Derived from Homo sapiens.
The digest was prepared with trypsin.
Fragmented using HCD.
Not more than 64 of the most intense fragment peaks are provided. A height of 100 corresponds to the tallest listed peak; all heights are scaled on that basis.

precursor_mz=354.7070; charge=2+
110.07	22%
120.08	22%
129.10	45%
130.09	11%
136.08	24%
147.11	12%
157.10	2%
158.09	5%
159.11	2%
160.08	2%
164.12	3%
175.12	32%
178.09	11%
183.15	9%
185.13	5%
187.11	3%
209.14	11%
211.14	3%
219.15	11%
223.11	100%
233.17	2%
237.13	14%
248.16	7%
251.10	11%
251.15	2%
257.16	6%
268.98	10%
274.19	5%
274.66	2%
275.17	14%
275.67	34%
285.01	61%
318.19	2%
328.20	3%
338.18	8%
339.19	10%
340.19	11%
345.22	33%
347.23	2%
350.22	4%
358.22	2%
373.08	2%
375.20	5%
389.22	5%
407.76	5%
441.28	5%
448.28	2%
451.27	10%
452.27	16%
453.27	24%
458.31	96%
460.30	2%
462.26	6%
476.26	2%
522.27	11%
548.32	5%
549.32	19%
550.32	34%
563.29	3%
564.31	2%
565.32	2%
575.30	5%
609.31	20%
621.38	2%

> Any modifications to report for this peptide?
None.

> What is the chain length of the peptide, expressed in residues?
Number of residues: 6.

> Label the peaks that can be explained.
mz,ion
175.12,y_1
274.19,y_2
345.22,y_3
458.31,y_4
621.38,y_5
251.10,b_2
158.09,y_1-NH3
257.16,y_2-NH3
328.20,y_3-NH3
441.28,y_4-NH3
223.11,a_2
136.08,imm Y

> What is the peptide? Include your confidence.
SYLAVR
Estimated probability: 99%

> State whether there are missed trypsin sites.
None were missed.

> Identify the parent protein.
U3 small nucleolar RNA-associated protein NOL7 (NOL7, Q9UMY1), residues 171 to 176; number of other genes with the same peptide: 1.

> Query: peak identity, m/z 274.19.
The ion y_2 gives the peak at m/z 274.19; it corresponds to the last 2 residues (VR), charge 1+.

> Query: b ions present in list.
b2.